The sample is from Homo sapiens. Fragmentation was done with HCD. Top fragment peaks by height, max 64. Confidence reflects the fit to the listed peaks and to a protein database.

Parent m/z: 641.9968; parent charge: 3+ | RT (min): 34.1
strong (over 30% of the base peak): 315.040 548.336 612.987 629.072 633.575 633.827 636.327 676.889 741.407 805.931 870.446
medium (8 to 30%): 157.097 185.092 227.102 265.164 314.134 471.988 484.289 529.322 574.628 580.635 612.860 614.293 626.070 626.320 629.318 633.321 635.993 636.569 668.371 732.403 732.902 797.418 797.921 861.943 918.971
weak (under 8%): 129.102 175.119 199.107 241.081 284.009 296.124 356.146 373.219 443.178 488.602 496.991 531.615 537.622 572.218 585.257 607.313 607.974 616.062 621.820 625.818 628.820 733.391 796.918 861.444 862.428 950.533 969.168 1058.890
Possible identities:
1. SPEEEQEKPILDRPTR 0.99
Modified residues: none
Formula: C81H134N24O30
Mass error: -0.6 ppm
Cleavages seen: 11 of 15
Source protein: SUZ RNA-binding domain-containing (SZRD1, Q7Z422)
Protein positions: 107-122
Neutral mass: 1922.969 Da
Ion assignments: y1 175.119, y3 373.219, y4 529.322, y4²⁺ 265.164, y8²⁺ 484.289, y9²⁺ 548.336, y10²⁺ 612.860, y11²⁺ 676.889, y12²⁺ 741.407, y13²⁺ 805.931, y13³⁺ 537.622, y14²⁺ 870.446, y14³⁺ 580.635, y15²⁺ 918.971, y15³⁺ 612.987, b2 185.092, b3 314.134, b4 443.178, b5 572.218, y8-NH3 950.533, y11-NH3²⁺ 668.371, y12-H2O²⁺ 732.403, y12-NH3²⁺ 732.902, y13-H2O²⁺ 796.918, y13-NH3²⁺ 797.418, y14-H2O²⁺ 861.444, y14-NH3²⁺ 861.943, b3-H2O 296.124, a2 157.097, precursor-H2O³⁺ 635.993, precursor-NH3³⁺ 636.327, int PT 199.107, int PE 227.102, int PEE 356.146, y13-NH3²⁺+i 797.921